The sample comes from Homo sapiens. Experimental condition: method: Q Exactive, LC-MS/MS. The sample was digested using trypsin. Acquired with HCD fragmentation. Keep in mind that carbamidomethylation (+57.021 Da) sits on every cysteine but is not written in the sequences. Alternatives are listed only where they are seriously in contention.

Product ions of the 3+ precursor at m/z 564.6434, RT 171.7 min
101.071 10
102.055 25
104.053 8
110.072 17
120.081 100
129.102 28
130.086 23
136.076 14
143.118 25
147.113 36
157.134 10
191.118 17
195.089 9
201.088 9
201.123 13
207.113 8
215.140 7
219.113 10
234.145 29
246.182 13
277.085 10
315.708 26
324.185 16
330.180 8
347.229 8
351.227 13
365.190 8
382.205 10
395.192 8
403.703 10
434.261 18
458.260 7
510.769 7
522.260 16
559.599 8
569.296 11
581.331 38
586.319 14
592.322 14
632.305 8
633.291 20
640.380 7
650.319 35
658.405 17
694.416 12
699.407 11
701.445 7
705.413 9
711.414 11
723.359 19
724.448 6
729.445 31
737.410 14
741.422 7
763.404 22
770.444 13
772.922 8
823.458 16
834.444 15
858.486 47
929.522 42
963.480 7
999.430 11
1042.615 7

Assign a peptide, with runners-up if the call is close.
- FAIRGLAEALQM[+15.9949]EVK 99%

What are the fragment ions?
147.113 y1 +K, 246.182 y2 +V, 522.260 y4 +M[+15.9949]E, 650.319 y5 +Q, 763.404 y6 +L, 382.205 y6²⁺, 834.444 y7 +A, 963.480 y8 +E, 737.410 y13²⁺, 772.922 y14²⁺ +A, 219.113 b2 +FA, 658.405 b6, 729.445 b7 +A, 858.486 b8 +E, 929.522 b9 +A, 1042.615 b10 +L, 129.102 y1-H2O, 130.086 y1-NH3, 458.260 y4-CH4SO, 586.319 y5-CH4SO, 632.305 y5-H2O, 633.291 y5-NH3, 699.407 y6-CH4SO, 770.444 y7-CH4SO, 705.413 y13-CH4SO²⁺, 191.118 a2, 701.445 a7, 201.088 AE internal, 277.085 M[+15.9949]E internal, 101.071 immonium Q, 102.055 immonium E, 104.053 immonium M, 120.081 immonium F

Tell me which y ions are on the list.
y1, y2, y4, y5, y6, y7, y8, y13 and y14.